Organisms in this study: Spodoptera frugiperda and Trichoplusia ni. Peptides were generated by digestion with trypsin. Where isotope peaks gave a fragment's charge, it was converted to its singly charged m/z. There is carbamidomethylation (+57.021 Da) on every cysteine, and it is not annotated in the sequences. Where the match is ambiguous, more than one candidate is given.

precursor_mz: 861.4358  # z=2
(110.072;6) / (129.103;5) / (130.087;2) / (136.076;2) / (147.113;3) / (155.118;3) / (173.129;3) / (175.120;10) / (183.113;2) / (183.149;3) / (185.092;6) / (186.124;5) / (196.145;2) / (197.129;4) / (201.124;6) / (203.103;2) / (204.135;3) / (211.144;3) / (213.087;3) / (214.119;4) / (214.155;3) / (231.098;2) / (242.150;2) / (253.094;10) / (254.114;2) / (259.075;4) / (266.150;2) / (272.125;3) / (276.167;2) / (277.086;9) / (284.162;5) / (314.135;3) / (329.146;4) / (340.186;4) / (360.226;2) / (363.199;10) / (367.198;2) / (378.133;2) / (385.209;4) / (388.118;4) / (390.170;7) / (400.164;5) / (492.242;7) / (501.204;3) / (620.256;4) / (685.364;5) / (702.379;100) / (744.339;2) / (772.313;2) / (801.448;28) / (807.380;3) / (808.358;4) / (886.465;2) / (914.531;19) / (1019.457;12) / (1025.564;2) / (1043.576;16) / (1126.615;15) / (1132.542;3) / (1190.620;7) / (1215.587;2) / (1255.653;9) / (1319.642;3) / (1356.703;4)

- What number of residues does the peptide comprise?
  It contains 15 residues.

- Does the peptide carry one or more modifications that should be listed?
  Yes, it is modified: oxidation on M6.

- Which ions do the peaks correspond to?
  175.120 [y1 +R], 276.167 [y2 +T], 363.199 [y3 +S], 492.242 [y4 +E], 702.379 [y6 +PI], 801.448 [y7 +V], 914.531 [y8 +L], 1043.576 [y9 +E], 1190.620 [y10 +M(+15.99)], 1319.642 [y11 +E], 201.124 [b2 +LS], 1025.564 [y9-H2O], 1126.615 [y10-CH4SO], 1255.653 [y11-CH4SO], 1356.703 [y12-CH4SO], 183.113 [b2-H2O], 284.162 [b3-H2O], 385.209 [b4-H2O], 744.339 [b7-CH4SO], 173.129 [a2], 183.149 [internal-PI-CO], 185.092 [internal-TT-H2O], 197.129 [internal-VP], 203.103 [internal-TT], 211.144 [internal-PI], 213.087 [internal-TE-H2O], 231.098 [internal-TE], 259.075 [internal-EM(+15.99)-H2O], 277.086 [internal-EM(+15.99)], 340.186 [internal-PIE], 378.133 [internal-TEM(+15.99)], 390.170 [internal-M(+15.99)EL]

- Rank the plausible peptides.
  LSTTEM(+15.99)ELVPIESTR (99%)